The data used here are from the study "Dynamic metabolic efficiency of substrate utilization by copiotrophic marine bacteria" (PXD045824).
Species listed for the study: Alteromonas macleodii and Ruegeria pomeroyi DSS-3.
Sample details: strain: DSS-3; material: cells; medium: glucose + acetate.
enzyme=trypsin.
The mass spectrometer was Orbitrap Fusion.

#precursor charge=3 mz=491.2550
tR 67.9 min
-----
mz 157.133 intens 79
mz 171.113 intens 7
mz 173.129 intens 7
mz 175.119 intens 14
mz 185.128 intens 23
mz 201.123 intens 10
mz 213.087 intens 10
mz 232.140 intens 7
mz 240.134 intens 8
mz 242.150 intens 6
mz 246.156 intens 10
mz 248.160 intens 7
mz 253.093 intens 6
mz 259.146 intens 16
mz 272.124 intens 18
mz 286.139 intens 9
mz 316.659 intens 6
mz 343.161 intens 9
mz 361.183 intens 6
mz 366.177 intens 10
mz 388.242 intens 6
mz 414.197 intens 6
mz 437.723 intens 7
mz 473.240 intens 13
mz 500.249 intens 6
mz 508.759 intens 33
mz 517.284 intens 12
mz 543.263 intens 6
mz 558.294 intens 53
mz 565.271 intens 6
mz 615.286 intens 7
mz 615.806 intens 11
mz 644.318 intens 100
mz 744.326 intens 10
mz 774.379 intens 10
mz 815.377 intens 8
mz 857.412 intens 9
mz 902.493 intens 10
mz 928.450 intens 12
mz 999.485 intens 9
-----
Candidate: ALGDVAALEDERGR
Certainty: 0.99
Alternatives: nothing close
Mods: none
Calculated monoisotopic mass: 1470.7427 Da
Precursor error: +0.3 ppm
Bond coverage: 11 of 13
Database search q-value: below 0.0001
Protein: OmpA domain protein (SPO3171, Q5LNN2)
Protein positions: 142-155
Taxon: Ruegeria pomeroyi
Stretches of unproven order: A1-L2, L8-E9
Matched peaks:
-----
mz 157.133 intens 79 (a2)
mz 171.113 intens 7 (LG internal)
mz 173.129 intens 7 (none)
mz 175.119 intens 14 (y1)
mz 185.128 intens 23 (b2)
mz 201.123 intens 10 (none)
mz 213.087 intens 10 (none)
mz 232.140 intens 7 (y2)
mz 240.134 intens 8 (none)
mz 242.150 intens 6 (b3)
mz 246.156 intens 10 (none)
mz 248.160 intens 7 (none)
mz 253.093 intens 6 (none)
mz 259.146 intens 16 (y4 2+)
mz 272.124 intens 18 (GDV internal)
mz 286.139 intens 9 (LGD internal)
mz 316.659 intens 6 (y5 2+)
mz 343.161 intens 9 (GDVA internal)
mz 361.183 intens 6 (none)
mz 366.177 intens 10 (none)
mz 388.242 intens 6 (y3)
mz 414.197 intens 6 (none)
mz 437.723 intens 7 (y7 2+)
mz 473.240 intens 13 (y8 2+)
mz 500.249 intens 6 (none)
mz 508.759 intens 33 (y9 2+)
mz 517.284 intens 12 (y4)
mz 543.263 intens 6 (none)
mz 558.294 intens 53 (y10 2+)
mz 565.271 intens 6 (none)
mz 615.286 intens 7 (y5-NH3)
mz 615.806 intens 11 (y11 2+)
mz 644.318 intens 100 (y12 2+)
mz 744.326 intens 10 (y6-NH3)
mz 774.379 intens 10 (none)
mz 815.377 intens 8 (none)
mz 857.412 intens 9 (y7-NH3)
mz 902.493 intens 10 (none)
mz 928.450 intens 12 (y8-NH3)
mz 999.485 intens 9 (y9-NH3)
-----